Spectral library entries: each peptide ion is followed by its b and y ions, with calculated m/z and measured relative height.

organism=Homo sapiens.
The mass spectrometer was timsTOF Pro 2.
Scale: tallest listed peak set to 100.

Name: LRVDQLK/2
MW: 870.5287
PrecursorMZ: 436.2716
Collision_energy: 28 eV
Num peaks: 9
260.20 20 y2
270.19 28 b2
369.26 20 b3
388.26 24 y3
484.29 59 b4
602.35 17 y5
612.35 100 b5
725.43 22 b6
758.45 5 y6

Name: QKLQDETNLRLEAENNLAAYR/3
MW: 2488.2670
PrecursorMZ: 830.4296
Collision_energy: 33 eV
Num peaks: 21
338.18 75 y2
370.24 62 b3
409.22 55 y3
480.26 66 y4
498.30 75 b4
613.33 44 b5
632.32 54 y11²⁺
707.38 48 y6
734.89 67 b12²⁺
742.37 60 b6
821.43 44 y7
843.42 75 b7
874.46 33 y15²⁺
938.98 87 y16²⁺
948.97 100 b16²⁺
996.49 94 y17²⁺
1021.51 24 y9
1060.52 36 y18²⁺
1070.55 69 b9
1117.06 82 y19²⁺
1150.55 74 y10

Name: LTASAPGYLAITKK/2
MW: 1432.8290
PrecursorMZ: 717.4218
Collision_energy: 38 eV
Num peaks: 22
215.14 40 b2
275.21 30 y2
286.18 30 b3
373.21 70 b4
376.26 13 y3
444.25 34 b5
489.34 26 y4
541.30 20 b6
560.38 24 y5
673.46 34 y6
761.38 29 b8
836.52 5 y7
874.47 28 b9
893.55 36 y8
945.50 44 b10
990.60 100 y9
1058.59 14 b11
1061.64 35 y10
1148.67 30 y11
1159.64 28 b12
1219.70 25 y12
1320.75 22 y13

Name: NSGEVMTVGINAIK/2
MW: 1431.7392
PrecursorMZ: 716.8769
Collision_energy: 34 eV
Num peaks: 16
388.15 60 b4
445.28 33 y4
487.21 37 b5
615.38 100 y6
714.45 51 y7
719.30 19 b7
815.50 40 y8
818.37 45 b8
875.39 25 b9
946.54 71 y9
988.48 15 b10
1045.61 40 y10
1102.52 16 b11
1174.65 29 y11
1231.67 32 y12
1318.70 15 y13

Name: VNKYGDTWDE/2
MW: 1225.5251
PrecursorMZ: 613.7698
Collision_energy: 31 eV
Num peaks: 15
263.09 100 y2
342.21 23 b3
449.17 58 y3
505.28 23 b4
550.21 31 y4
562.30 32 b5
665.24 15 y5
677.33 50 b6
722.26 52 y6
778.37 47 b7
885.33 32 y7
964.45 32 b8
1013.42 32 y8
1079.48 23 b9
1127.46 38 y9

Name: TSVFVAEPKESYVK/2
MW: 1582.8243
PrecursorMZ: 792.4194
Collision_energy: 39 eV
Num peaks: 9
435.22 32 b4
496.28 100 y4
534.29 38 b5
850.47 91 y7
959.52 49 b9
979.51 30 y8
1050.55 51 y9
1149.61 45 y10
1296.68 26 y11

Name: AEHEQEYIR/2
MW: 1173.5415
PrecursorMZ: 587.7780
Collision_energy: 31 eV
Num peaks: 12
288.20 62 y2
338.15 54 b3
451.27 27 y3
467.19 73 b4
580.31 26 y4
595.25 66 b5
708.37 100 y5
724.29 35 b6
837.41 97 y6
887.35 41 b7
974.47 41 y7
1000.44 28 b8

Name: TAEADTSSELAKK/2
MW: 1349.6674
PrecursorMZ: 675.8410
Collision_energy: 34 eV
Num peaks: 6
373.17 30 b4
488.20 100 b5
676.28 29 b7
863.48 71 y8
978.51 27 y9
1049.55 24 y10

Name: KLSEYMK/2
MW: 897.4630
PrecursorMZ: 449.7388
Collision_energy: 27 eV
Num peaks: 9
242.19 8 b2
278.15 14 y2
441.22 18 y3
458.26 11 b4
570.26 15 y4
621.32 19 b5
657.29 100 y5
752.36 20 b6
770.38 57 y6

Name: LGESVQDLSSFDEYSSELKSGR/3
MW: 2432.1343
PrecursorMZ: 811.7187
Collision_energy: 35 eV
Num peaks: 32
300.16 53 b3
319.17 37 y3
387.19 32 b4
388.72 61 y7²⁺
432.23 79 y8²⁺
447.27 31 y4
486.26 60 b5
513.76 71 y9²⁺
560.35 72 y5
614.31 33 b6
635.80 66 y11²⁺
689.39 38 y6
729.34 35 b7
752.85 33 y13²⁺
776.43 19 y7
796.37 100 y14²⁺
842.43 44 b8
852.91 63 y15²⁺
863.46 17 y8
910.42 79 y16²⁺
929.46 73 b9
974.45 79 y17²⁺
1016.49 49 b10
1023.98 55 y18²⁺
1026.52 24 y9
1067.50 90 y19²⁺
1130.02 63 b21²⁺
1132.02 31 y20²⁺
1160.53 92 y21²⁺
1163.56 7 b11
1270.59 26 y11
1417.66 40 y12

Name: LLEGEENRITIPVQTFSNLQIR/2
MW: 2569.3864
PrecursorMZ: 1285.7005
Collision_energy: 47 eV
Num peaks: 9
529.35 74 y4
542.28 100 b5
671.32 39 b6
730.42 71 y6
877.49 94 y7
978.54 33 y8
1106.60 15 y9
1268.68 100 b11
1302.72 32 y11